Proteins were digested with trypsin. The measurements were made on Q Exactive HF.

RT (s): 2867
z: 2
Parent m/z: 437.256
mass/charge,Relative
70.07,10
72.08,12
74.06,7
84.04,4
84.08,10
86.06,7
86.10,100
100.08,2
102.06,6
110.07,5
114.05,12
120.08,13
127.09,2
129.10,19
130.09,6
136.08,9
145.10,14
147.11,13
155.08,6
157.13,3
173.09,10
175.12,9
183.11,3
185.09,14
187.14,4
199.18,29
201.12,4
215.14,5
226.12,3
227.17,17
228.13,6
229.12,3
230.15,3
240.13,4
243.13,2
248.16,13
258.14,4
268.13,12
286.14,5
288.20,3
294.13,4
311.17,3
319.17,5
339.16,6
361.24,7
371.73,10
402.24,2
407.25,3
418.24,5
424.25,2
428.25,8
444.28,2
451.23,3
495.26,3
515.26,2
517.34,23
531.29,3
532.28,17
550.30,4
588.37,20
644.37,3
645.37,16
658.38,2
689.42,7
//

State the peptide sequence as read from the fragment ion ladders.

The precursor, m/z 437.256 with charge state 2+, has neutral mass 872.497 Da.

y ladder as read from the C-terminus, with water plus a proton (19.018) as the base:
y1 147.11: +128.09 = K
y2 248.16: +101.05 = T
y3 361.24: +113.08 = L/I
y ion 517.34: +156.10 = a gap that fits R, or G + V (order open)
y ion 588.37: +71.03 = A
y ion 689.42: +101.05 = T
Last y -> MH+ (whole peptide): 184.08 = a gap that fits P + S (order open)

b ladder, read from the N-terminal end, beginning with a proton (1.007):
b1 114.05: +113.04 = A with the terminal +42.01
b2 185.09: +71.04 = A
b3 286.14: +101.05 = T

That gives (+42.01)-AATA[gap 156.10]LTK; these steps do not settle the rest. L = Leu or Ile.

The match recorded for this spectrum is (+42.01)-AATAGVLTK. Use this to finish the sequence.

156.10: GV, 156.090 by calculation
The peptide's calculated mass is 872.497 Da.

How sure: 99%
Fragment assignments: {"72.08": "Imm-V", "74.06": "Imm-T", "84.08": "Imm-K-NH3", "86.06": "a(1)", "86.10": "Imm-L/I", "114.05": "b(1)", "129.10": "y(1)-H2O", "130.09": "y(1)-NH3", "145.10": "internal AT-CO", "147.11": "y(1)", "155.08": "internal AT-H2O", "173.09": "internal AT", "185.09": "b(2)", "187.14": "internal LT-CO", "215.14": "internal LT", "228.13": "internal AGV", "230.15": "y(2)-H2O", "248.16": "y(2)", "258.14": "a(3)", "268.13": "b(3)-H2O", "286.14": "b(3)", "339.16": "b(4)-H2O", "361.24": "y(3)", "371.73": "y(8)-H2O++", "428.25": "prec-H2O++", "495.26": "b(6)-H2O", "517.34": "y(5)", "588.37": "y(6)", "689.42": "y(7)"}